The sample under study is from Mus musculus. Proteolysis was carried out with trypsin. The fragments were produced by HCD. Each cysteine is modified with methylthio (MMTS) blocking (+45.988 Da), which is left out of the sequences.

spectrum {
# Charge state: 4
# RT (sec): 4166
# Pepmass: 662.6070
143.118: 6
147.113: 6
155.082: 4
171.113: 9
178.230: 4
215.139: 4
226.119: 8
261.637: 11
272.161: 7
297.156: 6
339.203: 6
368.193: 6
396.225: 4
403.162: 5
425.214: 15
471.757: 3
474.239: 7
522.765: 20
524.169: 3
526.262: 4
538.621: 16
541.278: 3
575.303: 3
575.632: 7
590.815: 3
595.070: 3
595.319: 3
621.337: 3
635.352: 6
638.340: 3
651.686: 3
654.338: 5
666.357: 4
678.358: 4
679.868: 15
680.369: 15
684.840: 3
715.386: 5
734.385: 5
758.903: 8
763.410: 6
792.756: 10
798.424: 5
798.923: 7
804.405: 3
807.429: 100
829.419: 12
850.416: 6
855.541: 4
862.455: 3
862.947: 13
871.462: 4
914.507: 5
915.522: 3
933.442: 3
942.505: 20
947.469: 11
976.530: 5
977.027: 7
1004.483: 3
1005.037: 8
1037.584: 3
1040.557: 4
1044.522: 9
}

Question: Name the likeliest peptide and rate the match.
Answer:
1. GLTPGAAAGPLQPSAPHSPRPQQGQVK: confident

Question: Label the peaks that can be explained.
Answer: [(147.113, "y1"), (1037.584, "y9"), (679.868, "y12(2+)"), (715.386, "y13(2+)"), (758.903, "y14(2+)"), (807.429, "y15(2+)"), (538.621, "y15(3+)"), (871.462, "y16(2+)"), (976.530, "y18(2+)"), (1005.037, "y19(2+)"), (1040.557, "y20(2+)"), (792.756, "y24(3+)"), (171.113, "b2"), (272.161, "b3"), (798.424, "y15-H2O(2+)"), (798.923, "y15-NH3(2+)"), (862.455, "y16-H2O(2+)"), (862.947, "y16-NH3(2+)"), (621.337, "b8-H2O"), (678.358, "b9-H2O"), (143.118, "a2"), (155.082, "internal PG"), (215.139, "internal LT"), (226.119, "internal QP"), (297.156, "internal PGAA"), (339.203, "internal PLQ"), (368.193, "internal PGAAA"), (396.225, "internal GPLQ"), (425.214, "internal PGAAAG"), (575.303, "internal PHSPR"), (680.369, "y12(2+) 13C"), (977.027, "y18(2+) 13C")]
Further peaks fit a co-eluting peptide: RPPSDLYLPPPDHGTPAR, 3+, precursor 662.68. Ions: y6 638.340, b6 666.357, b7 829.419, y8 850.416, b8 942.505, y9 947.469, y10 1044.522